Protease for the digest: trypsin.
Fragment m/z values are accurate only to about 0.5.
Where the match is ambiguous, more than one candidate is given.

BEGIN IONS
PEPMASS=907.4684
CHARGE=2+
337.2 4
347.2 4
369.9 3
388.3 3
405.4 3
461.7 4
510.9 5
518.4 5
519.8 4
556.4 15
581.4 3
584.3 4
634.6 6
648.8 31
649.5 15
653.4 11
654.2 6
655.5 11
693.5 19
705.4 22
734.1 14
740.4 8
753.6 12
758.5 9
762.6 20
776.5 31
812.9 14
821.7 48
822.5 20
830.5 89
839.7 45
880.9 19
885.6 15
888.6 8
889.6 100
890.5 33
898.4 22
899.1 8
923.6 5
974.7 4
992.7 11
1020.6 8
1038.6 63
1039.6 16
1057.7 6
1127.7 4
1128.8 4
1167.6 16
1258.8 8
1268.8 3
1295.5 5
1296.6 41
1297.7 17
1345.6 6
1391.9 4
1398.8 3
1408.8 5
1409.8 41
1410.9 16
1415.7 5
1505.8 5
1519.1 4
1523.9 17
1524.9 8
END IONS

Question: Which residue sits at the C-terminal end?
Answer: Lysine (K)

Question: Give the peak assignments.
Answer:
405.4 → y3
518.4 → y4
776.5 → y6
992.7 → y8
1258.8 → y10
556.4 → b4
693.5 → b5
822.5 → b6
923.6 → b7
1038.6 → b8
519.8 → b8 2+
1167.6 → b9
584.3 → b9 2+
1296.6 → b10
648.8 → b10 2+
1409.8 → b11
705.4 → b11 2+
1523.9 → b12
762.6 → b12 2+
830.5 → b13 2+
388.3 → y3-NH3
758.5 → y6-H2O
974.7 → y8-H2O
1020.6 → b8-H2O
1505.8 → b12-H2O
898.4 → parent-H2O 2+
1039.6 → b8 isotope
1297.7 → b10 isotope
1410.9 → b11 isotope
1524.9 → b12 isotope

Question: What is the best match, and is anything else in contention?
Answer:
* R[+10.0083]ELFHETDEEINK[+8.0142]K[+8.0142] (0.99)